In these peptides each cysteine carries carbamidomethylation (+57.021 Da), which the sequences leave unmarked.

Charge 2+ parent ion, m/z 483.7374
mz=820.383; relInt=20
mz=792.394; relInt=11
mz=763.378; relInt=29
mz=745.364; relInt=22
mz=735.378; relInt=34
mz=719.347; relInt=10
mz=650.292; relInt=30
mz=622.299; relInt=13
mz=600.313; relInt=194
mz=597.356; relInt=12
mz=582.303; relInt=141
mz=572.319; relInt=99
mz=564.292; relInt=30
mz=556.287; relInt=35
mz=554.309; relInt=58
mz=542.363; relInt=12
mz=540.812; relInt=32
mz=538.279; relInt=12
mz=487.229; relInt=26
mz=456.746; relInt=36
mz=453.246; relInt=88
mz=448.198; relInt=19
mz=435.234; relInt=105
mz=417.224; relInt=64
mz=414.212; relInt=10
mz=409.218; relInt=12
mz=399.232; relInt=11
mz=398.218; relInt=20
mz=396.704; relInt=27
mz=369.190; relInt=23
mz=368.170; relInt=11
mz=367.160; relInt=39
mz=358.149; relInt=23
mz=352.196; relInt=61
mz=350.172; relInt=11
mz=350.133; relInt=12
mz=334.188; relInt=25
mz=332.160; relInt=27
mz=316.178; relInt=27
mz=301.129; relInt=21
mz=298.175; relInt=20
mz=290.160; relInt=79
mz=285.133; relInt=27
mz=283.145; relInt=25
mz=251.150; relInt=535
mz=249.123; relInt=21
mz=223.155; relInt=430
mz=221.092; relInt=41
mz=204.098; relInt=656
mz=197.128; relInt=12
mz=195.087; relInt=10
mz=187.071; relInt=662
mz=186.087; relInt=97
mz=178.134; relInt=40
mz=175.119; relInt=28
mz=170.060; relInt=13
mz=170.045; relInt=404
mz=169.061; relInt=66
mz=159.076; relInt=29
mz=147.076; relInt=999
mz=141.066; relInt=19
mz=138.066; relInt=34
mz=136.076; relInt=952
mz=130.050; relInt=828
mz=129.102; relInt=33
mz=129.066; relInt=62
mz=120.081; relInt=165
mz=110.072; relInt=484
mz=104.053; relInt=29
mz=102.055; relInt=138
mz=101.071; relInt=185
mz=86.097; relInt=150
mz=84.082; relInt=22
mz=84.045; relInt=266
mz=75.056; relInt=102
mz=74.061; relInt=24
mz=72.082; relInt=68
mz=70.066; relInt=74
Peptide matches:
1. HITTFYGQ 99%
Modified residues: none | Chemical formula: C45H63N11O13 | Theoretical neutral mass: 965.4607 Da | Error: -0.4 ppm | Share of listed intensity explained: 80% | Backbone bonds with an ion: 6 of 7 | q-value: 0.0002 | Neutral mass: 965.460 Da | Order taken from the database: H1-I2
Explained peaks: y1 +Q (147.076), y2 +G (204.098), y3 +Y (367.160), b2 +HI (251.150), b3 +T (352.196), b4 +T (453.246), b5 +F (600.313), b6 +Y (763.378), y1-H2O (129.066), y1-NH3 (130.050), y2-H2O (186.087), y2-NH3 (187.071), y3-NH3 (350.133), b3-H2O (334.188), b4-H2O (435.234), b5-H2O (582.303), b6-H2O (745.364), a2 (223.155), a5 (572.319), a6 (735.378), internal-YG (221.092), internal-TF (249.123), internal-TTF-H2O (332.160), internal-TTF (350.172), imm(T) (74.061), imm(Q-NH3) (84.045), imm(L/I) (86.097), imm(Q) (101.071), imm(H) (110.072), imm(F) (120.081), imm(Y) (136.076)

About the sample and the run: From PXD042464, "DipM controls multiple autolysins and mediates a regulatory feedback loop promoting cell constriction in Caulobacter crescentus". Species: Caulobacter vibrioides. Conditions of this sample: strain: NA1000 derivative; material: cells; extract: anti-FLAG co-immunoprecipitation after formaldehyde crosslinking. Protein cleavage by trypsin. Recorded with HCD fragmentation (instrument: Q Exactive Plus).